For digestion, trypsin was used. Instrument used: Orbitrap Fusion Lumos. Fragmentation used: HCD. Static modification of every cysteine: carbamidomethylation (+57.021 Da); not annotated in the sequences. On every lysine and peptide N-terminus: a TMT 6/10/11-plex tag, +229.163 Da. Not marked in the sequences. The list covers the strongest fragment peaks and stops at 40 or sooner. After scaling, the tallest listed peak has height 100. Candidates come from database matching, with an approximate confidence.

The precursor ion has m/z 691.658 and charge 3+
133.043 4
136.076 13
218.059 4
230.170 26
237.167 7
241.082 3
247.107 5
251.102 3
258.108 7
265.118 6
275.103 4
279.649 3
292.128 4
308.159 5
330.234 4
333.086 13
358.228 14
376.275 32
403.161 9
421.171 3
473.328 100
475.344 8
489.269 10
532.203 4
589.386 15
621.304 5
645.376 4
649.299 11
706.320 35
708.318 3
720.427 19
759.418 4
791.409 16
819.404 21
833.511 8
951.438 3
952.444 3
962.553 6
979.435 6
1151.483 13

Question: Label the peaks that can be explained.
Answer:
376.275: y1
473.328: y2
237.167: y2^2
645.376: y4
759.418: y5
358.228: b1
489.269: b2
649.299: b3
706.320: b4
819.404: b5
979.435: b6
1151.483: b8
330.234: a1
621.304: a3
791.409: a5
951.438: a6
218.059: CG internal
333.086: CGD internal
133.043: C(cam) immonium
136.076: Y immonium
230.170: tag ion
952.444: a6 isotope

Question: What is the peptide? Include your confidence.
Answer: QMCGLCGDYNGDPK, high, 99%

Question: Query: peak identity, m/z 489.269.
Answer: The peak at m/z 489.269 is the ion b2, which here means the first 2 residues (QM), charge 1+.

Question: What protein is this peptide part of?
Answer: Mucin-2 (Fcgbp, E9Q9C6), residues 969 to 982.

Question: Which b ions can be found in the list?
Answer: b1, b2, b3, b4, b5, b6 and b8.